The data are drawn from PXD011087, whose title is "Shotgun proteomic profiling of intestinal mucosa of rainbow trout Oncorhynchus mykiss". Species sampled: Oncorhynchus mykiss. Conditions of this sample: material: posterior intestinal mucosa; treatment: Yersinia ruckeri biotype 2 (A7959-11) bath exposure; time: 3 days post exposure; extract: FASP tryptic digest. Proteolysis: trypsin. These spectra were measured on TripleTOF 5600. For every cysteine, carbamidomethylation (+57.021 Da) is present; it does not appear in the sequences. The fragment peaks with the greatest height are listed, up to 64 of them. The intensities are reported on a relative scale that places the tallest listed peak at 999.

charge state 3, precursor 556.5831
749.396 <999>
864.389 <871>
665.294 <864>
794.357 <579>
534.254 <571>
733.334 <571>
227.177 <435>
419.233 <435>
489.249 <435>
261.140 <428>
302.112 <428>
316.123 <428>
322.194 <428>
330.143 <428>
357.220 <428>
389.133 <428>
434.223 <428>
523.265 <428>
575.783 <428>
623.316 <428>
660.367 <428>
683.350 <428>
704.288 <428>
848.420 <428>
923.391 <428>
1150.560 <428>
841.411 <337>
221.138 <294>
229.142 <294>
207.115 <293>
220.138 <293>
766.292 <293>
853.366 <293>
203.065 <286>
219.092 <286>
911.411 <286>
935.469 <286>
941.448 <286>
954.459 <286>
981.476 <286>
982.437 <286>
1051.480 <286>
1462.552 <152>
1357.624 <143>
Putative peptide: SDWEVKEEMDFPR - almost certain
Formula: C73H106N18O25S
Precursor mass error: -1.3 ppm
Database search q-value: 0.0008
Residues the ladder does not order: S1-D2, W3-E4, E8-D10, F11-R13
Annotated peaks: 794.36 -> y6, 733.33 -> y11(2+), 419.23 -> y3, 575.78 -> y9(2+), 923.39 -> y7, 1150.56 -> y9, 203.07 -> b2, 1051.48 -> y8